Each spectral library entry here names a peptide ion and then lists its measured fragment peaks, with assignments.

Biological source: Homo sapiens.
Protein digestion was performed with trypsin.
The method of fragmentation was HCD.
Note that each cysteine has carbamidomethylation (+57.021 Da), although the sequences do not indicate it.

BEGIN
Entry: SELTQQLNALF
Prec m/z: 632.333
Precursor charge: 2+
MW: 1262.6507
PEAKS
[985.49, 11] "b9"
[968.48, 4] "b9-NH3"
[884.97, 3]
[800.41, 5] "b7"
[782.40, 5] "b7-H2O"
[769.42, 6]
[751.38, 5]
[687.33, 7] "b6"
[656.33, 6]
[615.31, 10]
[614.32, 8]
[559.27, 4] "b5"
[541.26, 4] "b5-H2O"
[538.26, 6]
[486.23, 3]
[471.25, 3] "internal-LTQQ"
[470.30, 4]
[458.23, 10]
[431.21, 4] "b4"
[427.23, 4] "internal-QLNA"
[413.21, 5] "b4-H2O"
[410.20, 3]
[358.17, 4] "internal-TQQ"
[330.17, 9] "b3"
[302.50, 10]
[299.17, 7] "internal-LNA"
[279.17, 11] "y2"
[242.15, 4] "internal-QL"
[230.11, 5] "internal-TQ"
[228.13, 7] "internal-LN"
[217.08, 34] "b2"
[215.14, 6] "internal-LT"
[210.03, 3]
[201.12, 5]
[199.18, 4]
[197.13, 4] "internal-LT-H2O"
[189.09, 12] "a2"
[187.14, 3] "internal-LT-CO"
[187.11, 4]
[185.16, 7]
[185.13, 8] "internal-AL"
[175.12, 7]
[173.13, 7]
[171.11, 3]
[171.08, 3]
[166.09, 38] "y1"
[158.09, 5]
[157.13, 6] "internal-AL-CO"
[147.11, 19]
[143.12, 7]
[136.08, 22]
[133.04, 4]
[130.09, 11]
[130.06, 4]
[129.10, 31]
[129.07, 4]
[120.08, 100] "immonium F"
[110.07, 25]
[109.66, 3]
[104.05, 3]
[102.06, 11] "immonium E"
[101.07, 13] "immonium Q"
[95.05, 6]
[91.05, 3]
END
Certainty: 0.99